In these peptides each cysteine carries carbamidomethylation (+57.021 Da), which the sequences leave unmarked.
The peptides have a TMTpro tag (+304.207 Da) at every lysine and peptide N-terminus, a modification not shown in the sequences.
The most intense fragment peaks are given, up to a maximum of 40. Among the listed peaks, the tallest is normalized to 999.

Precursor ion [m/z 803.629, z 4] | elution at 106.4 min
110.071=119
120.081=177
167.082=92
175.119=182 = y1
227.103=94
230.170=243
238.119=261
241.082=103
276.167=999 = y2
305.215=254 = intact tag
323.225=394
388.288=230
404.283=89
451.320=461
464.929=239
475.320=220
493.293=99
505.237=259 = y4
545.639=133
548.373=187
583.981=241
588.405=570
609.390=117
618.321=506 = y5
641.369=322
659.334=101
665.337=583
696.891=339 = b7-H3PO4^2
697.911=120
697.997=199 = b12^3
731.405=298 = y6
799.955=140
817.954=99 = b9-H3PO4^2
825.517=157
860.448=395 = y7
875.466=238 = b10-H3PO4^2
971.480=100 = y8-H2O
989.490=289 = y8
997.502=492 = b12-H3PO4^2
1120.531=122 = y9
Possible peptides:
1) KREEGS(+79.97)DIEDEDMEELLNDTR (0.99)
Mods: phosphorylation on S6
Calculated mass: 3210.4885 Da
Matched intensity: 46%
Backbone bonds with an ion: 8 of 20
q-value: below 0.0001
Protein's organism: Homo sapiens
Measured neutral mass: 3210.487 Da

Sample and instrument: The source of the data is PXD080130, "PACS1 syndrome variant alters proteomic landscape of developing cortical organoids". Organism(s): Homo sapiens. Experimental condition: material: cortical organoids. Digestion: trypsin. The instrument was Orbitrap Fusion Lumos, and the fragmentation method was HCD.